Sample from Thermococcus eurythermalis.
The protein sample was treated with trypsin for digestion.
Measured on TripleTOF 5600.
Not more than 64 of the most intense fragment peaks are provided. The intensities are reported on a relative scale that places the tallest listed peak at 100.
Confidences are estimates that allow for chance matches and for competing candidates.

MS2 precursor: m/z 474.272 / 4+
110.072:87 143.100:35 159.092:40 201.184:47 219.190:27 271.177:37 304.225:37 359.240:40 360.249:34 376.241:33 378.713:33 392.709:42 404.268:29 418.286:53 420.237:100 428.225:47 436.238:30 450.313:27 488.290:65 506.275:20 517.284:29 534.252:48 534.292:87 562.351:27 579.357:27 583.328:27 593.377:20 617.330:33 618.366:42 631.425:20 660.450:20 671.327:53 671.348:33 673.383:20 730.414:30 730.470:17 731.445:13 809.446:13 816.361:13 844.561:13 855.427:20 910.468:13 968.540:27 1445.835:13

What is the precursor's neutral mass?
That works out to 1893.059 Da: (m/z − 1.00728) × 4.

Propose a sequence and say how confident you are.
(itraq8)-DNHLALVPLEEAIR [99%]

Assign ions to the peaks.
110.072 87 immonium H
143.100 35 unknown
159.092 40 unknown
201.184 47 unknown
219.190 27 unknown
271.177 37 y2-NH3
304.225 37 unknown
359.240 40 y3
360.249 34 unknown
376.241 33 unknown
378.713 33 unknown
392.709 42 b4 2+
404.268 29 unknown
418.286 53 unknown
420.237 100 b1
428.225 47 b5 2+
436.238 30 internal-NHLA
450.313 27 unknown
488.290 65 y4
506.275 20 a2
517.284 29 unknown
534.252 48 unknown
534.292 87 b2
562.351 27 unknown
579.357 27 unknown
583.328 27 unknown
593.377 20 unknown
617.330 33 y5
618.366 42 unknown
631.425 20 unknown
660.450 20 unknown
671.327 53 unknown
671.348 33 b3
673.383 20 unknown
730.414 30 y6
730.470 17 unknown
731.445 13 unknown
809.446 13 y7-H2O
816.361 13 unknown
844.561 13 unknown
855.427 20 unknown
910.468 13 unknown
968.540 27 b6
1445.835 13 unknown

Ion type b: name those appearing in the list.
b1, b2, b3, b4, b5 and b6.

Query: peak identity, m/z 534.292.
That peak, m/z 534.292, is b2: the first 2 residues (DN), charge 1+.

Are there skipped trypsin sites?
None were missed.

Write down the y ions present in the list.
y3, y4, y5 and y6.